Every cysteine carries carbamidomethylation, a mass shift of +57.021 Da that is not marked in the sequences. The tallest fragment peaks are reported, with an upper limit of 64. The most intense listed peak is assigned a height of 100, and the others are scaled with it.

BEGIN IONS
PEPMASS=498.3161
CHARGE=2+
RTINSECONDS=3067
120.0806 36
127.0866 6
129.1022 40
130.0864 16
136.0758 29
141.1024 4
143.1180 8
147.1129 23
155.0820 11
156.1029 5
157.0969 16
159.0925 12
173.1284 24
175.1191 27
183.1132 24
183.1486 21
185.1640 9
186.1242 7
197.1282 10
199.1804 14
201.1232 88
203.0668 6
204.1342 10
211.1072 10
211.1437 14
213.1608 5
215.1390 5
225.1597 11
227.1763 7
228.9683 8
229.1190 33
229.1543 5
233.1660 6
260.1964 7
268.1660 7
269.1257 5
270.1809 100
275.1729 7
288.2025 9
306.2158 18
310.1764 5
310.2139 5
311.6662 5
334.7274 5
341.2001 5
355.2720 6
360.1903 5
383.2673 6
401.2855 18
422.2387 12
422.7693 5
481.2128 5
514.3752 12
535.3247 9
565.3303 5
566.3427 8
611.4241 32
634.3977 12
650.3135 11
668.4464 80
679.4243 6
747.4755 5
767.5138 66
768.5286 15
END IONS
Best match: EVVGPILIR
Assignment confidence: very high, 99%
PTMs: none; Chemical formula: C46H82N12O12; Mass error: +0.1 ppm; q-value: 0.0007; Neutral mass: 994.618 Da; Order not shown by the fragments: E1-V2
What each peak is: 201.1232 a2 | 668.4464 y6 | 767.5138 y7 | 229.1190 b2 | 611.4241 y5 | 175.1191 y1 | 401.2855 y3 | 306.2158 y5 2+ | 514.3752 y4 | 211.1072 b2-H2O | 288.2025 y2 | 268.1660 int(GPI) | 334.7274 y6 2+ | 310.1764 b3-H2O

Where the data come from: The sample: organism: Metallosphaera javensis and Candidatus Micrarchaeota ARM-1; material: whole cells; treatment: co-culture with symbiont ARM-1. Digestion: trypsin. Run on Orbitrap Exploris 480, fragmented with HCD.